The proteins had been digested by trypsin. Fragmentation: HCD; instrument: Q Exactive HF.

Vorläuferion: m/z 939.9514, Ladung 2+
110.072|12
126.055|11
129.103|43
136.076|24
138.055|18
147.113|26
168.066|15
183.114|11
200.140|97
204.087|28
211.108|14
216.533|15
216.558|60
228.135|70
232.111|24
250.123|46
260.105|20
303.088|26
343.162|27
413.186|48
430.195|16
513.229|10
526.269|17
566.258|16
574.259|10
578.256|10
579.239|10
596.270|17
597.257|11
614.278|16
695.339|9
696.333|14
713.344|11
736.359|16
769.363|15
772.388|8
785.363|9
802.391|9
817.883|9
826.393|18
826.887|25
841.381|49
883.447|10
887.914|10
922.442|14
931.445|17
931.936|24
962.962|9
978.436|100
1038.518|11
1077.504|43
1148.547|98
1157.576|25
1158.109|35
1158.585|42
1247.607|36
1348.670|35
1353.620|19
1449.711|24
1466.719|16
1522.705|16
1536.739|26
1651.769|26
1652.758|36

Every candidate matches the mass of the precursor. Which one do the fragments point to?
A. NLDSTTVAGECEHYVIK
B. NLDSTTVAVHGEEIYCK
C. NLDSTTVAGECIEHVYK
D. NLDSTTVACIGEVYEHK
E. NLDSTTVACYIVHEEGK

The answer is B. Matched b and y ions stand at 13 for A, 21 for B, 14 for C, 13 for D and 13 for E.

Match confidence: high
Annotation: y8 at 978.436 | y10 at 1148.547 | a2 at 200.140 | b2 at 228.135 | y7 at 841.381 | y3 at 413.186 | y2 at 250.123 | y9 at 1077.504 | y1-H2O at 129.103 | y11 at 1247.607 | y12 at 1348.670 | b3 at 343.162 | y14 at 1536.739 | y15 at 1651.769 | y1 at 147.113 | y15++ M+1 at 826.887 | y13 at 1449.711 | imm Y at 136.076 | y2-H2O at 232.111 | b13 at 1353.620 | y15++ at 826.393 | y4 at 526.269 | precursor-NH3++ at 931.445 | b14 at 1466.719 | y10-NH3++ at 566.258 | b4 at 430.195 | b6-H2O at 614.278 | b2-NH3 at 211.108 | imm H at 110.072 | b7-H2O at 713.344 | b10 at 1038.518 | b9-H2O at 883.447 | b5-H2O at 513.229 | b8 at 802.391 | y15-NH3++ at 817.883 | b8-NH3 at 785.363